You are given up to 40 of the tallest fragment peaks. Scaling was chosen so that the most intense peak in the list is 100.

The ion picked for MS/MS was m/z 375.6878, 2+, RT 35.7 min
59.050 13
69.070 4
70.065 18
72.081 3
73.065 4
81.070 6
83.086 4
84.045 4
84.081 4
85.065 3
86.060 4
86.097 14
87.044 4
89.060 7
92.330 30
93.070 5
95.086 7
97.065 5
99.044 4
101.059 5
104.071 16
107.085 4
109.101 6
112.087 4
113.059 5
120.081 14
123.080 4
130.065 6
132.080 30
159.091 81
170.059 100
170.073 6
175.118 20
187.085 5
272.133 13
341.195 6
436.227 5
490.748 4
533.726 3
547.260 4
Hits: unassigned

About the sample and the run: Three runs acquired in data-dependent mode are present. Enzymatic digestion was performed using trypsin. Fragmented by HCD.